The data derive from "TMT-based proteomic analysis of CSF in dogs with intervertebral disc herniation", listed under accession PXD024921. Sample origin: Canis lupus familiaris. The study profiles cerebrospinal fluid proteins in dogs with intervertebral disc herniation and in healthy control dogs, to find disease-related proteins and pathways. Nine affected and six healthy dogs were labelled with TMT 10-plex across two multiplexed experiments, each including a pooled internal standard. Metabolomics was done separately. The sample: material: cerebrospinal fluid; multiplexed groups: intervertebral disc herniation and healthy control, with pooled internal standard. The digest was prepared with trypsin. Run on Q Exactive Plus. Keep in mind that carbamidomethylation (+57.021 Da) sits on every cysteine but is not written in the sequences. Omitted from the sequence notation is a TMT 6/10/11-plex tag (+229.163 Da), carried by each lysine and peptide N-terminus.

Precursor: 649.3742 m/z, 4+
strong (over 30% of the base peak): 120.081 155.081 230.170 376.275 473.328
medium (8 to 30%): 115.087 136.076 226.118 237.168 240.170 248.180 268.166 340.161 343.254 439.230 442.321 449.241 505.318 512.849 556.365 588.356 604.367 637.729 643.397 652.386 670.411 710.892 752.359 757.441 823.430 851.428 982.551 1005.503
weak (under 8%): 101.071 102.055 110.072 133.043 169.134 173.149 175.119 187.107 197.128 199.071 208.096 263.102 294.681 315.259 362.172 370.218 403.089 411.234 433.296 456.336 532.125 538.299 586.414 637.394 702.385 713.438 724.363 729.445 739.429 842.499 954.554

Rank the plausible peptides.
LVNNSPQPQNVVFDVQIPK (prob. 99%)

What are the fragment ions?
y(1) at 376.275, y(2) at 473.328, y(2)++ at 237.168, y(3) at 586.414, y(9)++ at 637.394, b(1) at 343.254, b(2) at 442.321, b(3) at 556.365, b(4) at 670.411, b(5) at 757.441, b(7) at 982.551, b(5)-H2O at 739.429, a(1) at 315.259, a(5) at 729.445, a(7) at 954.554, int. PQ at 226.118, int. FD at 263.102, int. PQN at 340.161, int. VFD at 362.172, int. PQNV at 439.230, int. PQNVV at 538.299, imm. Q at 101.071, imm. F at 120.081, cleaved tag at 230.170

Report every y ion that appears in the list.
y1, y2, y3 and y9.